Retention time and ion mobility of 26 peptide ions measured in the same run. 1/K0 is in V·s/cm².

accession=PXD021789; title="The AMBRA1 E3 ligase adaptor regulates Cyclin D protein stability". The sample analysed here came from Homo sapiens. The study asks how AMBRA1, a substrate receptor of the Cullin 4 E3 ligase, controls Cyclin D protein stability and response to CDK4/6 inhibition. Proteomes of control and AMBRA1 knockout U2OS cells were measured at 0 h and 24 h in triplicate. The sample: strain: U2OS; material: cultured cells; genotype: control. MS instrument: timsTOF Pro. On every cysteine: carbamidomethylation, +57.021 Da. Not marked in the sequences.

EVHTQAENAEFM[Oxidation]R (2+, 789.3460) RT 7.3 min; 1/K0 = 1.025
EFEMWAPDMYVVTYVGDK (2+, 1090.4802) RT 33.5 min; 1/K0 = 1.238
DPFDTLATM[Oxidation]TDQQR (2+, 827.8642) RT 18.4 min; 1/K0 = 1.065
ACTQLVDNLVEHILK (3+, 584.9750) RT 31.5 min; 1/K0 = 0.883
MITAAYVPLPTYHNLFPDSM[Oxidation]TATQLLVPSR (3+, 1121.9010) RT 34.2 min; 1/K0 = 1.122
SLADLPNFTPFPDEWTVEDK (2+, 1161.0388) RT 33.5 min; 1/K0 = 1.264
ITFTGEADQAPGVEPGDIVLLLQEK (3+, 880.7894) RT 35.0 min; 1/K0 = 1.123
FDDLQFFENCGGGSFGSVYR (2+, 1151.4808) RT 29.1 min; 1/K0 = 1.243
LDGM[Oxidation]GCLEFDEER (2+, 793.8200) RT 16.3 min; 1/K0 = 1.017
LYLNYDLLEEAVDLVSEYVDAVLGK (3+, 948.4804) RT 47.3 min; 1/K0 = 1.142
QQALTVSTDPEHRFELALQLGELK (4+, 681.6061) RT 28.2 min; 1/K0 = 0.954
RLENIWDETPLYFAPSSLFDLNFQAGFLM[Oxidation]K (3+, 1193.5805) RT 42.7 min; 1/K0 = 1.129
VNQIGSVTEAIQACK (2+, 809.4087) RT 18.7 min; 1/K0 = 1.062
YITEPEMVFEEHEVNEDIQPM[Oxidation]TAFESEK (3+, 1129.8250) RT 25.7 min; 1/K0 = 1.099
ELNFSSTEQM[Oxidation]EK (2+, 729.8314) RT 11.3 min; 1/K0 = 0.989
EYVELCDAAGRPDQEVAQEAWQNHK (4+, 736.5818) RT 19.4 min; 1/K0 = 0.992
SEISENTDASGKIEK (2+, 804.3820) RT 7.2 min; 1/K0 = 1.065
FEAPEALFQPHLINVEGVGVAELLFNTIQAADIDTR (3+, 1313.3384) RT 46.8 min; 1/K0 = 1.225
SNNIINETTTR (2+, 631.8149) RT 9.7 min; 1/K0 = 0.930
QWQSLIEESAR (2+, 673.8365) RT 19.6 min; 1/K0 = 0.975
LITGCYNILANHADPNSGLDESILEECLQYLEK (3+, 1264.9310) RT 35.2 min; 1/K0 = 1.161
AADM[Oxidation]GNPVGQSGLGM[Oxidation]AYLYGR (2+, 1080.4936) RT 20.1 min; 1/K0 = 1.198
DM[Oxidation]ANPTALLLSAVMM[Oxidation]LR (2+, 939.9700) RT 43.3 min; 1/K0 = 1.149
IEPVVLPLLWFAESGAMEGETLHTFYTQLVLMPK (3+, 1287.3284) RT 47.0 min; 1/K0 = 1.256
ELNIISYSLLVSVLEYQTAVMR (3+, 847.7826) RT 46.8 min; 1/K0 = 1.089
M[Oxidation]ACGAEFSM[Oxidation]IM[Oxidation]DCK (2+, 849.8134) RT 13.8 min; 1/K0 = 1.062